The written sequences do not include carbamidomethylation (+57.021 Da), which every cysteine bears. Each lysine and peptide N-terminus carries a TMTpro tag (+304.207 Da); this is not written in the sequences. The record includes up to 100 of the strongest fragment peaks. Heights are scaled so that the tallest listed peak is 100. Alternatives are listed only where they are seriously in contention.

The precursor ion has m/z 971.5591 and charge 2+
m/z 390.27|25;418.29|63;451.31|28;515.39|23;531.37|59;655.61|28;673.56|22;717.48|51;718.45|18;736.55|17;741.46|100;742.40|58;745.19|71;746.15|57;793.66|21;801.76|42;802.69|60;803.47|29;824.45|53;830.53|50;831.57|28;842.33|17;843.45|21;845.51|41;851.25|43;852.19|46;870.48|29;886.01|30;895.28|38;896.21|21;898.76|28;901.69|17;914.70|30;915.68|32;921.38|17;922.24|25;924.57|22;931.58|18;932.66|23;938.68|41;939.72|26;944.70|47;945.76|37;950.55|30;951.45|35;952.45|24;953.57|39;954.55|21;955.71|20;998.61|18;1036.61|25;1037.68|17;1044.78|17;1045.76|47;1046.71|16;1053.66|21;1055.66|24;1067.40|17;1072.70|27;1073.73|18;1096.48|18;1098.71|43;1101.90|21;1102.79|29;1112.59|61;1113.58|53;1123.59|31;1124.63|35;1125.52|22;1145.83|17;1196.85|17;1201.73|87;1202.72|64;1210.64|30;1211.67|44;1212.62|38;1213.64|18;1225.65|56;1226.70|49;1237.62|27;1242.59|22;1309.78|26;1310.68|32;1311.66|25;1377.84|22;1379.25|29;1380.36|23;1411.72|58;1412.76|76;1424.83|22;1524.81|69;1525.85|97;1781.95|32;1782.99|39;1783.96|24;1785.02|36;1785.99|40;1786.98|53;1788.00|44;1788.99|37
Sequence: ILWLNQEPEIQVR
Probability correct: 99%
Modifications: only the fixed ones
Monoisotopic mass: 1941.1008 Da
Share of listed intensity explained: 32%
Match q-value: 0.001
Observed mass: 1941.104 Da
Stretches of unproven order: P8-E9, I10-R13
Peak labels: y6 (741.46) | b7 (1201.73) | y12 (1524.81) | b7 iso1 (1202.72) | b1 (418.29) | y9 (1112.59) | b2 (531.37) | y11 (1411.72) | y6 iso1 (742.40) | y10 (1225.65) | y9 iso1 (1113.58) | b3 (717.48) | b4 (830.53) | y10 iso1 (1226.70) | b5 (944.70) | y7 (870.48) | b4 iso1 (831.57) | b6 (1072.70) | a1 (390.27) | b6-NH3 (1055.66) | y4 (515.39) | y8 (998.61) | b3 iso1 (718.45) | b6 iso1 (1073.73)

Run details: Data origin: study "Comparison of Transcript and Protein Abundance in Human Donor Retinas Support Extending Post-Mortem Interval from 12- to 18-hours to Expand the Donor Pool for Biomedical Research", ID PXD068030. Species: Homo sapiens. Sample details: material: retina (macular punch inferior to fovea); mixed in multiplex: post-mortem interval 12 h and 18 h, 7 donors; fraction: high pH fraction 30% acetonitrile. Proteolysis was carried out with trypsin. Instrument: Orbitrap Eclipse, CID. Fragment tolerance: 0.5 m/z.